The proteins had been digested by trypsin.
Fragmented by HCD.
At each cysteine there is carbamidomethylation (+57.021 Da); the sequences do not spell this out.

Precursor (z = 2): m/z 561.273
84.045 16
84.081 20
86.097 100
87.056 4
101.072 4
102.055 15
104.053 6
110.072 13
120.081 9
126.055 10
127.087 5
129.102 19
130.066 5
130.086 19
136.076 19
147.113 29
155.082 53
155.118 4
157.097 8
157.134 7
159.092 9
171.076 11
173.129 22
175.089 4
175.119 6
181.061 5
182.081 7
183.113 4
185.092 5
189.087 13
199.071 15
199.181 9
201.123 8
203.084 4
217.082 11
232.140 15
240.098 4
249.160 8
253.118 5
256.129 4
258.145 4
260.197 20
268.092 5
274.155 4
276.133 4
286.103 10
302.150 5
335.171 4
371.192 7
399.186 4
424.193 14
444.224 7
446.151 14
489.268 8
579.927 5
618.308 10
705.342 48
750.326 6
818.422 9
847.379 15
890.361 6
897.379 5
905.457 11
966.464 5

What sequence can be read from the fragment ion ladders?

The precursor is at m/z 561.273, its charge is 2+, and its neutral mass is 1120.531 Da.

The y series is read from the C-terminus and starts from water plus a proton (19.018):
y1 147.113: +128.095 = K
y2 260.197: +113.084 = L/I
y4 489.268: +229.071 = a gap (could be D + N, in either order)
y5 618.308: +129.040 = E
y6 705.342: +87.034 = S
y7 818.422: +113.080 = L/I
y8 905.457: +87.035 = S
Taking the last y ion from MH+ leaves 216.08 = a gap (could be D + T, or E + S, in either order)

These steps get as far as [216.08 Da]SLSE[229.071 Da]LK, leaving the gaps open. Each L may be isoleucine.

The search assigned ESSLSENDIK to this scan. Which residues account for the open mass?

216.08 = ES (calculated 216.075)
229.071 = ND (calculated 229.070)
Whole peptide: calculated 1120.525 Da, measured 1120.531.

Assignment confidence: 99%
Explained peaks: y1+ at 147.113, y2+ at 260.197, y4+ at 489.268, y5+ at 618.308, y6+ at 705.342, y7+ at 818.422, y8+ at 905.457, b2+ at 217.082, y1-H2O+ at 129.102, y1-NH3+ at 130.086, y8-H2O++ at 444.224, b2-H2O+ at 199.071, b3-H2O+ at 286.103, b4-H2O+ at 399.186, a1+ at 102.055, a2+ at 189.087, internal SL-CO at 173.129, internal SL-H2O at 183.113, internal SL at 201.123, internal SEND at 446.151, Imm-E-H2O at 84.045, Imm-K-NH3 at 84.081, Imm-L/I at 86.097, Imm-N at 87.056